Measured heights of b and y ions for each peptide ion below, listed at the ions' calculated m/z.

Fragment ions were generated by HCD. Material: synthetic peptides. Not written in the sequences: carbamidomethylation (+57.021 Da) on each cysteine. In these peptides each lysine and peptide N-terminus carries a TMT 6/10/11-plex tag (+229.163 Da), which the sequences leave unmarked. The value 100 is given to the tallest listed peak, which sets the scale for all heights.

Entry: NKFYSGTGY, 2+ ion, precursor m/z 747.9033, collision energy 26
182.081 4 y1
239.103 6 y2
340.150 3 y3
344.213 7 b1
397.172 2 y4
484.204 4 y5
506.305 46 b4²⁺
549.821 46 b5²⁺
578.332 44 b6²⁺
628.856 100 b7²⁺
647.267 3 y6
657.366 86 b8²⁺
701.471 8 b2
794.336 2 y7
848.539 12 b3
1011.603 18 b4
1098.635 8 b5
1151.593 10 y8
1155.656 8 b6
1256.704 3 b7

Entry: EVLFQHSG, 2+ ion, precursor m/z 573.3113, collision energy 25
163.071 6 y2
300.130 86 y3
359.213 15 b1
428.189 6 y4
458.281 33 b2
492.279 100 b6²⁺
535.795 84 b7²⁺
571.365 99 b3
575.257 5 y5

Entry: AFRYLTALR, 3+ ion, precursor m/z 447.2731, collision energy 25
175.119 14 y1
288.203 1 y2
301.207 2 b1
302.692 10 b3²⁺
359.240 3 y3
440.766 1 b5²⁺
448.276 100 b2
460.288 12 y4
491.290 3 b6²⁺
526.808 14 b7²⁺
573.372 5 y5
583.350 17 b8²⁺
736.435 7 y6
1052.609 1 b7

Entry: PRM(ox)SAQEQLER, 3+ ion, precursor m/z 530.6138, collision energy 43
175.119 100 y1
242.166 21 b2²⁺
304.162 20 y2
394.718 2 b5²⁺
417.246 19 y3
458.747 6 b6²⁺
523.269 8 b7²⁺
545.304 29 y4
587.298 10 b8²⁺
674.347 31 y5
802.405 12 y6
873.442 15 y7
960.474 12 y8
1045.530 2 b7

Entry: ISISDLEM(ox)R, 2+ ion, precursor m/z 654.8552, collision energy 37
175.119 28 y1
322.154 13 y2
343.254 33 b1
430.286 21 b2
543.370 14 b3
564.281 11 y4
630.402 9 b4
745.429 100 b5
766.340 2 y6
858.513 24 b6
966.456 4 y8
987.556 43 b7
1134.591 2 b8

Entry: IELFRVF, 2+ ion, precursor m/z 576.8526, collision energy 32
166.086 12 y1
265.155 9 y2
343.254 16 b1
421.256 2 y3
444.779 100 b5²⁺
472.297 26 b2
494.313 23 b6²⁺
568.324 5 y4
585.381 39 b3
681.408 16 y5
732.449 12 b4
810.451 25 y6

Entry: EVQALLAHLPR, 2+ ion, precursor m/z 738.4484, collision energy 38
175.119 25 y1
272.172 46 y2
359.213 83 b1
385.256 17 y3
458.281 32 b2
522.315 11 y4
546.324 37 b8²⁺
586.340 36 b3
593.352 20 y5
602.866 17 b9²⁺
657.377 38 b4
770.461 55 b5
819.520 17 y7
883.545 49 b6
890.557 30 y8
954.582 100 b7
1018.616 32 y9
1091.641 20 b8
1117.684 41 y10

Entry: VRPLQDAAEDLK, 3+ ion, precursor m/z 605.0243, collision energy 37
243.174 4 b2²⁺
245.184 1 y2²⁺
329.239 3 b1
348.242 4 b4²⁺
376.276 30 y1
412.271 7 b5²⁺
469.785 100 b6²⁺
485.340 4 b2
489.360 47 y2
505.303 18 b7²⁺
540.822 15 b8²⁺
604.387 25 y3
662.857 50 b10²⁺
695.477 2 b4
719.399 4 b11²⁺
733.429 16 y4
742.917 1 y11²⁺
804.466 13 y5
823.535 1 b5
875.504 19 y6
938.562 7 b6
990.531 4 y7
1009.599 2 b7
1080.636 2 b8
1209.679 2 b9
1324.706 7 b10
1328.726 1 y10
1437.790 1 b11

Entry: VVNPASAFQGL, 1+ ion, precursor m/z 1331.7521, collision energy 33
317.182 3 y3
329.239 58 b1
428.307 58 b2
464.250 3 y4
542.350 100 b3
622.320 1 y6
639.403 12 b4
710.440 33 b5
790.409 14 y8
797.472 35 b6
868.509 30 b7
904.452 1 y9
1015.577 19 b8
1143.636 13 b9
1200.657 4 b10

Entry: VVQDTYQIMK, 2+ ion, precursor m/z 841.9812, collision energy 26
329.239 100 b1
376.276 61 y1
428.307 45 b2
507.316 54 y2
556.366 21 b3
620.400 30 y3
671.393 84 b4
748.459 27 y4
772.440 19 b5
911.522 26 y5
1012.570 81 y6
1063.562 40 b7
1127.597 33 y7
1176.646 44 b8
1255.655 46 y8
1307.687 28 b9
1354.724 75 y9

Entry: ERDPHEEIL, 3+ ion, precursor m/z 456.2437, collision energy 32
132.102 12 y1
245.186 2 y2
315.674 10 b3²⁺
432.730 13 b5²⁺
497.251 22 b6²⁺
561.773 100 b7²⁺
618.315 11 b8²⁺
630.341 9 b3

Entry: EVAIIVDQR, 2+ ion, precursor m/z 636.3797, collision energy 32
175.119 33 y1
303.178 100 y2
359.213 24 b1
418.204 3 y3
458.281 16 b2
517.273 3 y4
529.318 21 b3
630.357 6 y5
642.402 36 b4
743.441 10 y6
755.486 26 b5
814.478 12 y7
854.555 12 b6
913.547 15 y8
969.582 52 b7
1097.640 8 b8

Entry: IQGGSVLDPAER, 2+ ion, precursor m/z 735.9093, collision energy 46
175.119 48 y1
304.162 4 y2
343.254 18 b1
375.199 2 y3
471.313 11 b2
472.251 100 y4
528.334 3 b3
585.356 8 b4
672.388 16 b5
771.456 5 b6
884.540 1 b7
999.567 4 b8